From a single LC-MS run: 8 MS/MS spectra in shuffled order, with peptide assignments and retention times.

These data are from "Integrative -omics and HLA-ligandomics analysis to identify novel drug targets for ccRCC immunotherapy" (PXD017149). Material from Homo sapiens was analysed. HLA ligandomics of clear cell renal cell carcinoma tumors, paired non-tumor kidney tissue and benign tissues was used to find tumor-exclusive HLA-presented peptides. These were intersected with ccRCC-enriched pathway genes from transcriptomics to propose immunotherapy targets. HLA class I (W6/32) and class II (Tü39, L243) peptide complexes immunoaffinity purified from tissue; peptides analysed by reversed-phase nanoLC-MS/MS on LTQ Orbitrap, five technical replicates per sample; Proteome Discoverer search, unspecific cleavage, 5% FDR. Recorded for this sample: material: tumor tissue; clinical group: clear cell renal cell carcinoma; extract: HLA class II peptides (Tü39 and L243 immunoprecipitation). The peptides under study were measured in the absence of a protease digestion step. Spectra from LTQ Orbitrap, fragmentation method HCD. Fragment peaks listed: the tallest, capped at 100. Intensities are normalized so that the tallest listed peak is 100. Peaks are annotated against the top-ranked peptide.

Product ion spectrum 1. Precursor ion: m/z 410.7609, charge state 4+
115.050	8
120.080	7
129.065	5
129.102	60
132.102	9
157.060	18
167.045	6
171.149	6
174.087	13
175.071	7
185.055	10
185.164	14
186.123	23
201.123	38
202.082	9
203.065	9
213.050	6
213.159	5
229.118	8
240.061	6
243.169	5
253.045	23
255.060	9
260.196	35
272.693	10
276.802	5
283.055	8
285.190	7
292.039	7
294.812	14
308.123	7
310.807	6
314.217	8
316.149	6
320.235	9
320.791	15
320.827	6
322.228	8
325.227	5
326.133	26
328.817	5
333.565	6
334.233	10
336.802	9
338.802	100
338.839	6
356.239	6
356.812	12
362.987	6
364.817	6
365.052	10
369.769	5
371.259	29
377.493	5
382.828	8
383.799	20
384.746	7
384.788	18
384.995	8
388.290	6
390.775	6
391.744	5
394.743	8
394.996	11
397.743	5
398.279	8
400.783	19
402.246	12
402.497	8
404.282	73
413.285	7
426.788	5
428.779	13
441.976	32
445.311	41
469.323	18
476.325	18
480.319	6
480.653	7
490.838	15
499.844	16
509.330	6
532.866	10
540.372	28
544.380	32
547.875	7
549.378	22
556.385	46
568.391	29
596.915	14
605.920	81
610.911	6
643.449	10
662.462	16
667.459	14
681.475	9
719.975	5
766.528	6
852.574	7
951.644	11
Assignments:
132.102,y1+ +L
260.196,y2+ +K
388.290,y3+ +K
445.311,y4+ +G
544.380,y5+ +V
272.693,y5++
643.449,y6+ +V
322.228,y6++
499.844,y9++ +RAK
333.565,y9+++
556.385,y10++ +I
371.259,y10+++
605.920,y11++ +V
404.282,y11+++
662.462,y12++ +I
441.976,y12+++
719.975,y13++ +D
480.319,y13+++
509.330,y14+++ +S
202.082,b2+ +NS
243.169,y2-NH3+
547.875,y10-NH3++
185.055,b2-NH3+
174.087,a2+
285.190,internal-VGK
314.217,internal-GKK
316.149,internal-SDI
356.239,internal-RAK
413.285,internal-VGKK
469.323,internal-IRAK
480.653,y13+++ isotope
Leading candidate: NSDIVIRAKVVGKKL (confidence 99%)
Recorded at 42.3 min

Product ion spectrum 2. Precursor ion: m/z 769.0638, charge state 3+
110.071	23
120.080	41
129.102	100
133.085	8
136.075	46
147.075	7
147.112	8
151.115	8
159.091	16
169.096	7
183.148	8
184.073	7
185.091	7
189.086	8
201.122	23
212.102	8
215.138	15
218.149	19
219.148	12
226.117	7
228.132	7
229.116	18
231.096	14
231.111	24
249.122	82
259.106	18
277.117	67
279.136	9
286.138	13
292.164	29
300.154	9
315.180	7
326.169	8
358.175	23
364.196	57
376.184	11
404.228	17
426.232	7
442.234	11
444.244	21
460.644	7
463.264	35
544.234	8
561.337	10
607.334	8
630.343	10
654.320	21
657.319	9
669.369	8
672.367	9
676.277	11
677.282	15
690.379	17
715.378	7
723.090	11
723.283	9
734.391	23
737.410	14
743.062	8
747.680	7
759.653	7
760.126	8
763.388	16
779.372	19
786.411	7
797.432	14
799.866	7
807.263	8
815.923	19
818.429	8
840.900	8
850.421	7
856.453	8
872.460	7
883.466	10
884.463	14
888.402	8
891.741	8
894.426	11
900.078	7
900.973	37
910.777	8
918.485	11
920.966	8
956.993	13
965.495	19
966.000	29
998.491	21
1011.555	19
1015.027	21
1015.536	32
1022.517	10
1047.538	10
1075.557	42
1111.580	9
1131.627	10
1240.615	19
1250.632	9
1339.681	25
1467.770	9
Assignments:
218.149,y2+ +KA
404.228,y3+ +W
654.320,y5+ +SY
883.466,y7+ +TK
442.234,y7++
998.491,y8+ +D
1111.580,y9+ +I
1240.615,y10+ +E
1339.681,y11+ +V
1467.770,y12+ +K
734.391,y12++
815.923,y13++ +Y
872.460,y14++ +I
900.973,y15++ +G
965.495,y16++ +E
1015.027,y17++ +V
277.117,b2+ +EF
376.184,b3+ +V
201.122,y2-NH3+
259.106,b2-H2O+
358.175,b3-H2O+
544.234,b5-H2O+
657.319,b6-H2O+
1047.538,b9-H2O+
249.122,a2+
763.388,precursor-NH3+++
229.116,internal-VE
286.138,internal-VEG
292.164,internal-YK
300.154,internal-EGI
315.180,internal-WK
120.080,immonium F
136.075,immonium Y
159.091,immonium W
966.000,y16++ isotope
1015.536,y17++ isotope
Leading candidate: EFVEGIYKVEIDTKSYWKA (confidence 99%)
Recorded at 73.4 min

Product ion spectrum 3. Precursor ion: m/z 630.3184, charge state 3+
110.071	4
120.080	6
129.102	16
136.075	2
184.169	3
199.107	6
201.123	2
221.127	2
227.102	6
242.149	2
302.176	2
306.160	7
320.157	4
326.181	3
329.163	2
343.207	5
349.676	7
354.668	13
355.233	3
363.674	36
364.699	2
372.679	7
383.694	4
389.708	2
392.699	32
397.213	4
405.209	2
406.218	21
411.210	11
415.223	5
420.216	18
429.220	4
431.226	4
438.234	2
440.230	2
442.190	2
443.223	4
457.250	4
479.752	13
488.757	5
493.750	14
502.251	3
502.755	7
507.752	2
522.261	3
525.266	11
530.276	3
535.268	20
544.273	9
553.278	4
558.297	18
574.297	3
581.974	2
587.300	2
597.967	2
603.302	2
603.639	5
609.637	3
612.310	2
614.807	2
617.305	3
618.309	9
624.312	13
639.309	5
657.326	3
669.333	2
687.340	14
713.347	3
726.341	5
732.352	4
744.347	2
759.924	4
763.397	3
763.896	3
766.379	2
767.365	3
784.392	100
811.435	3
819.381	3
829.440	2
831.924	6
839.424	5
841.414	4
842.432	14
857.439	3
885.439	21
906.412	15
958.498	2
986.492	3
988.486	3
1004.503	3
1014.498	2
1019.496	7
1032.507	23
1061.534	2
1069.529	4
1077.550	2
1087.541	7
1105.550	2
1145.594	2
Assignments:
343.207,y3+ +PRA
457.250,y4+ +N
558.297,y5+ +T
687.340,y6+ +E
784.392,y7+ +P
392.699,y7++
885.439,y8+ +T
443.223,y8++
1032.507,y9+ +F
1145.594,y10+ +I
763.397,y13++ +RHS
831.924,y14++ +H
587.300,y15+++ +P
227.102,b2+ +EP
657.326,b5+ +HRH
329.163,b5++
744.347,b6+ +S
372.679,b6++
857.439,b7+ +I
429.220,b7++
1004.503,b8+ +F
502.755,b8++
1105.550,b9+ +T
553.278,b9++
326.181,y3-NH3+
669.333,y6-H2O+
766.379,y7-H2O+
767.365,y7-NH3+
383.694,y7-H2O++
1014.498,y9-H2O+
507.752,y9-H2O++
502.251,b4-H2O+
639.309,b5-H2O+
320.157,b5-H2O++
726.341,b6-H2O+
363.674,b6-H2O++
839.424,b7-H2O+
420.216,b7-H2O++
986.492,b8-H2O+
493.750,b8-H2O++
1087.541,b9-H2O+
544.273,b9-H2O++
199.107,a2+
829.440,a7+
1077.550,a9+
624.312,precursor-H2O+++
201.123,internal-SI
431.226,internal-HRH
442.190,internal-PETN
110.071,immonium H
120.080,immonium F
763.896,y13++ isotope
Leading candidate: EPHRHSIFTPETNPRA (confidence 99%)
Recorded at 36.2 min

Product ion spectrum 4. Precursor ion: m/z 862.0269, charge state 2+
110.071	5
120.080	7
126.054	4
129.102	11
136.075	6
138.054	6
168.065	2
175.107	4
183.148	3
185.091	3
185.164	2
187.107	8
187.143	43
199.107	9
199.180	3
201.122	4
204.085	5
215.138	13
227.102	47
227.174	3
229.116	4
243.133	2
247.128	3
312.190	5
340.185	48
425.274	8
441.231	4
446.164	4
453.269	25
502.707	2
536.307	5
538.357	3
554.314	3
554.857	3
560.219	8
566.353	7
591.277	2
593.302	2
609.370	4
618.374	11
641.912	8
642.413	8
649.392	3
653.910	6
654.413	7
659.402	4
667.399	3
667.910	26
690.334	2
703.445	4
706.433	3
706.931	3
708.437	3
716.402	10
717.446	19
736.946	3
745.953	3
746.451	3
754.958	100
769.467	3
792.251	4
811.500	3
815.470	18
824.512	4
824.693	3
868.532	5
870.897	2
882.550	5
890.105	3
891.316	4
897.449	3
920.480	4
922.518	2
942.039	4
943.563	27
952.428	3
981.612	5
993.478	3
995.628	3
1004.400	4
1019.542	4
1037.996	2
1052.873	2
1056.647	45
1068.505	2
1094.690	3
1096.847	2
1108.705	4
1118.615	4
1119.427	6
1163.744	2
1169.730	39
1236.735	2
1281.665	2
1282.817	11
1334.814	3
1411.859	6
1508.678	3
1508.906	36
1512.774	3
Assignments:
175.107,y2+ +VG
716.402,y7+
815.470,y8+ +V
943.563,y9+ +K
1056.647,y10+ +I
1169.730,y11+ +I
1282.817,y12+ +I
641.912,y12++
1411.859,y13+ +E
706.433,y13++
1508.906,y14+ +P
754.958,y14++
811.500,y15++ +I
215.138,b2+ +TI
312.190,b3+ +P
441.231,b4+ +E
554.314,b5+ +I
667.399,b6+ +I
1163.744,b10+
824.512,b15++
745.953,y14-H2O++
746.451,y14-NH3++
536.307,b5-H2O+
649.392,b6-H2O+
187.143,a2+
199.107,internal-PE-CO
199.180,internal-II-CO
227.102,internal-PE
227.174,internal-II
243.133,internal-EI
340.185,internal-IPE
453.269,internal-IPEI
566.353,internal-PEIII
642.413,y12++ isotope
706.931,y13++ isotope
Leading candidate: TIPEIIIKVRGTQVVG (confidence 99%)
Recorded at 69.9 min

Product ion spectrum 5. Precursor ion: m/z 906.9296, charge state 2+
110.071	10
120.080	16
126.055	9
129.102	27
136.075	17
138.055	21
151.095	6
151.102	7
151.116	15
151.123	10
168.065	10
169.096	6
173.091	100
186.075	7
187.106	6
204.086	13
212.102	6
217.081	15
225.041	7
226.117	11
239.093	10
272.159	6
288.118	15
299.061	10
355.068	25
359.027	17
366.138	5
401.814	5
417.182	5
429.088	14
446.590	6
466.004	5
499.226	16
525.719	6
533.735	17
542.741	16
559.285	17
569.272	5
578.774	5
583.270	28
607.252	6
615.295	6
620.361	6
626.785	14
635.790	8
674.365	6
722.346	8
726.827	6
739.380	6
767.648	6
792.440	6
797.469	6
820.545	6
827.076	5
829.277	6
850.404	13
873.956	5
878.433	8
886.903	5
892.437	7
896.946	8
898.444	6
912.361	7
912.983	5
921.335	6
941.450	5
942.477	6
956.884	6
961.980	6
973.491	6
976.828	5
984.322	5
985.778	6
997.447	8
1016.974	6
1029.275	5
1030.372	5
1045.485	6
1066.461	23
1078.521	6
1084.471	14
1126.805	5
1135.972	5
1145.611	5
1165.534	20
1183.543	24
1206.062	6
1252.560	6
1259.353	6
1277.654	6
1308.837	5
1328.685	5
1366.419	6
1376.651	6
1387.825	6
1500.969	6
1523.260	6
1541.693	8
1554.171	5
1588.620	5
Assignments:
173.091,y2+ +PG
272.159,y3+ +V
559.285,b5+
722.346,b6+ +Y
850.404,b7+ +Q
997.447,b8+ +M[Oxidation]
1084.471,b9+ +S
1183.543,b10+ +V
1541.693,b14+
1066.461,b9-H2O+
1165.534,b10-H2O+
1252.560,b11-H2O+
288.118,internal-SEA
120.080,immonium F
136.075,immonium Y
Leading candidate: FPQSVYQM[Oxidation]SVSEAAVPG (confidence 99%)
Recorded at 68.2 min

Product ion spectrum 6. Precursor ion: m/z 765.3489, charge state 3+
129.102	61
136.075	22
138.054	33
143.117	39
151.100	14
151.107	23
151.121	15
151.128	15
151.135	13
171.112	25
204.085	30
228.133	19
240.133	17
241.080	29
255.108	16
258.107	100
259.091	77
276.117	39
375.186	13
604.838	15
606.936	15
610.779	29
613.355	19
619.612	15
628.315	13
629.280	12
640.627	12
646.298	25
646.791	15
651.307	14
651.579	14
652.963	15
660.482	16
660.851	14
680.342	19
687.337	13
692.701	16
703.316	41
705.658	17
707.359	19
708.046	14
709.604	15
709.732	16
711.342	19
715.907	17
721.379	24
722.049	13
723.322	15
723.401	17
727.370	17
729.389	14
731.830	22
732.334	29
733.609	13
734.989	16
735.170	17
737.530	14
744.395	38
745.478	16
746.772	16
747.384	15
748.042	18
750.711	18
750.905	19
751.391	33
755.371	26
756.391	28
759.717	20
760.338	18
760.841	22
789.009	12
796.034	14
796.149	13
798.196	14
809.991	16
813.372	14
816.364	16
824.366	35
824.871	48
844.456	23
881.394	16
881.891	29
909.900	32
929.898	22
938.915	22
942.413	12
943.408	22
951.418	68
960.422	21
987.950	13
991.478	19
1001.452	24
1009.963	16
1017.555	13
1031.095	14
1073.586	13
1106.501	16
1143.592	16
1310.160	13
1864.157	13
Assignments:
276.117,y2+ +QE
375.186,y3+ +V
707.359,b8+
991.478,b10+ +FH
1106.501,b11+ +D
610.779,b12++ +N
646.298,b13++ +A
703.316,b14++ +N
731.830,b15++ +G
760.338,b16++ +G
824.366,b17++ +Q
881.394,b18++ +N
909.900,b19++ +G
960.422,b20++ +T
1009.963,b21++ +V
258.107,y2-H2O+
259.091,y2-NH3+
629.280,y6-H2O+
723.322,b15-NH3++
951.418,b20-H2O++
1001.452,b21-NH3++
732.334,b15++ isotope
760.841,b16++ isotope
824.871,b17++ isotope
881.891,b18++ isotope
Leading candidate: GRGGPPGQFHDNANGGQNGTVQE (confidence 99%)
Recorded at 34.3 min

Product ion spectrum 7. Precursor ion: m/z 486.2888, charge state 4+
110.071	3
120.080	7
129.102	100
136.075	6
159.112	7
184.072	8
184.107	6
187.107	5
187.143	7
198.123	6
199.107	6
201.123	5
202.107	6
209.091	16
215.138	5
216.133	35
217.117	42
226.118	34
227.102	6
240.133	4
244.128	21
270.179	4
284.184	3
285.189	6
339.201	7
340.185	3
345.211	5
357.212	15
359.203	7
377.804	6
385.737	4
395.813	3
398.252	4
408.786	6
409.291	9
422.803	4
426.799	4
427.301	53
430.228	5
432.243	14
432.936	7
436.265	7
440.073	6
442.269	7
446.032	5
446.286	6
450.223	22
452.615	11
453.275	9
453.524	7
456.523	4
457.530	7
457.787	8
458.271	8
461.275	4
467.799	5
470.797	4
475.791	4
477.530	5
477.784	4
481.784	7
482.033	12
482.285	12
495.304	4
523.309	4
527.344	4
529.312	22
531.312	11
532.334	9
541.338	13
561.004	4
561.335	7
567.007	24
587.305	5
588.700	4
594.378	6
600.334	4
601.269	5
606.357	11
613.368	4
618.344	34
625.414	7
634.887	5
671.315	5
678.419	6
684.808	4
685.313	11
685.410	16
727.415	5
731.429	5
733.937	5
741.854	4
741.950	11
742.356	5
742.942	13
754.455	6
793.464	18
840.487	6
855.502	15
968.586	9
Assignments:
217.117,y2+ +PT
345.211,y3+ +K
432.243,y4+ +S
531.312,y5+ +V
618.344,y6+ +S
731.429,y7+ +L
678.419,y12++
452.615,y12+++
742.942,y13++ +E
793.464,y14++ +T
529.312,y14+++
567.007,y15+++ +I
457.530,y16++++ +K
244.128,b2+ +DK
357.212,b3+ +I
587.305,b5+ +TE
606.357,b10++
442.269,b11+++ +L
199.107,y2-H2O+
600.334,y6-H2O+
613.368,y11-NH3++
733.937,y13-H2O++
226.118,b2-H2O+
227.102,b2-NH3+
339.201,b3-H2O+
340.185,b3-NH3+
216.133,a2+
481.784,precursor-H2O++++
482.033,precursor-NH3++++
482.285,precursor-NH3++++ isotope
Leading candidate: DKITELRVQKLSVSKPT (confidence 99%)
Recorded at 47.3 min

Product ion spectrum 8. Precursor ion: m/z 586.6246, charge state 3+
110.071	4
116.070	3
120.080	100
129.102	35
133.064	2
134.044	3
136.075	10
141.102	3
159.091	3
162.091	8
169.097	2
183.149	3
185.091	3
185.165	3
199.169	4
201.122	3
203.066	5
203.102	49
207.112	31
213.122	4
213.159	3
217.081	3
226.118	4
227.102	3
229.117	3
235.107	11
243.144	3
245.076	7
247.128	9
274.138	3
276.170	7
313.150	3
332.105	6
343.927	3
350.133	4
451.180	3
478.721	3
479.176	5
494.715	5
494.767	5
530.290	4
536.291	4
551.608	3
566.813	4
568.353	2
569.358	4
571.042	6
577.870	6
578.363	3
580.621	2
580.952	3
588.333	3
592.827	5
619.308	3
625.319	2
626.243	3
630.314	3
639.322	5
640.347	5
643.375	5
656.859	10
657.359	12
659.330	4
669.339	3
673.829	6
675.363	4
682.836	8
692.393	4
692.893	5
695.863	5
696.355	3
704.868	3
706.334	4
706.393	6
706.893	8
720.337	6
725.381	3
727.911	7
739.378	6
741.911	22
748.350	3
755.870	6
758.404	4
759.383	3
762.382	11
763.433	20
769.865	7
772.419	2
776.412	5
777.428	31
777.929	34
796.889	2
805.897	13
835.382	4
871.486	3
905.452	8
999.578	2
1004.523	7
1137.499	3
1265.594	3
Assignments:
134.044,y1+ +D
247.128,y2+ +L
588.333,y5+ +NKV
675.363,y6+ +S
776.412,y7+ +T
905.452,y8+ +E
1004.523,y9+ +V
566.813,y10++ +K
640.347,y11++ +F
704.868,y12++ +E
762.382,y13++ +D
805.897,y14++ +S
235.107,b2+ +FS
350.133,b3+ +D
479.176,b4+ +E
626.243,b5+ +F
229.117,y2-H2O+
657.359,y6-H2O+
758.404,y7-H2O+
759.383,y7-NH3+
695.863,y12-H2O++
696.355,y12-NH3++
796.889,y14-H2O++
207.112,a2+
451.180,a4+
580.621,precursor-H2O+++
580.952,precursor-NH3+++
332.105,internal-SDE
120.080,immonium F
Leading candidate: FSDEFKVETSNKVLD (confidence 99%)
Recorded at 57.1 min